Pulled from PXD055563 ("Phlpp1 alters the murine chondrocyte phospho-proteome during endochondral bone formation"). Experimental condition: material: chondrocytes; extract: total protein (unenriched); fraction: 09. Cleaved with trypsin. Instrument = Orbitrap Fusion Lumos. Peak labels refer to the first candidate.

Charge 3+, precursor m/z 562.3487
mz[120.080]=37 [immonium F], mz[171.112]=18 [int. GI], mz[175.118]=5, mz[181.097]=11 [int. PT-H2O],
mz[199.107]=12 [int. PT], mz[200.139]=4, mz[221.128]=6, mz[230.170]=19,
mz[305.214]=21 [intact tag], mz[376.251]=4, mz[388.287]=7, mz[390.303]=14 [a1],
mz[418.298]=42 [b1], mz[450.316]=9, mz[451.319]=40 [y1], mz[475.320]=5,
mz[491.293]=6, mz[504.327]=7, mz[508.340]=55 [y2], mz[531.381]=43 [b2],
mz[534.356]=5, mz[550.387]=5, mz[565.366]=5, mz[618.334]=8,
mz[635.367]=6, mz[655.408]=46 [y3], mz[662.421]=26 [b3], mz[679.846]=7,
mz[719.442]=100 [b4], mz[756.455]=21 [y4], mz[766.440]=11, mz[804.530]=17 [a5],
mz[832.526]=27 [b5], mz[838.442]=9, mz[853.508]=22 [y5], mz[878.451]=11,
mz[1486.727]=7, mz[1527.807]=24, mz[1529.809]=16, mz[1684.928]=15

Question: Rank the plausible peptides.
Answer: [+304.2071]-LLMGIPTFGK[+304.2071] (99%)

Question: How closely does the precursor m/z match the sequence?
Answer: Calculated m/z 562.3487 implies an error of 0.0 ppm.

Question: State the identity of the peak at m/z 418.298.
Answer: The identity of the m/z 418.298 peak is b1: the first residue (L), charge 1+.

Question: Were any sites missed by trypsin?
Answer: No missed sites.